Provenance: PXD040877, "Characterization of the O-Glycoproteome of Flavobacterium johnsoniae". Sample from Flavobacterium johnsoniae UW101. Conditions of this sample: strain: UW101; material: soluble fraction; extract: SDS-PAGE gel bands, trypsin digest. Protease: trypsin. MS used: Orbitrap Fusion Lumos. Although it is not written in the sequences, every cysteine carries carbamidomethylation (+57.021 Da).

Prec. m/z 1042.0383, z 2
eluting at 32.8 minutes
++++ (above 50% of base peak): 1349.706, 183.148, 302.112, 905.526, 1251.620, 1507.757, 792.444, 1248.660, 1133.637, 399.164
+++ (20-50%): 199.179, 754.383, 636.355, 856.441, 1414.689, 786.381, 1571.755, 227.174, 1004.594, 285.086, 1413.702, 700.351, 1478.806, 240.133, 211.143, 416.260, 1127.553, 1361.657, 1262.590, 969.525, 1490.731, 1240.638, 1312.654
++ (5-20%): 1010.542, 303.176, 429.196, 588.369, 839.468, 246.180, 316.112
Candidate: ILADEKTDEVLGVHM[Oxidation]IGAR
Certainty: 90%
Modified residues: oxidation on M15 | Calculated monoisotopic mass: 2082.0779 Da | Precursor mass error: -7.6 ppm | Source protein: Dihydrolipoyl dehydrogenase (Fjoh_2133, A5FI10) | Location: 399-417 | Taxon: Flavobacterium johnsoniae | Order not shown by the fragments: A3-K6, D8-V10, G12-V13, H14-M15, G17-R19
Peak labels:
ion	m/z
y3	303.176
y4	416.260
y6	700.351
y8	856.441
y9	969.525
y12	1312.654
y13	1413.702
b2	227.174
y6-CH4SO	636.355
y8-CH4SO	792.444
y9-CH4SO	905.526
y10-CH4SO	1004.594
y11-CH4SO	1133.637
y12-CH4SO	1248.660
y13-CH4SO	1349.706
a2	199.179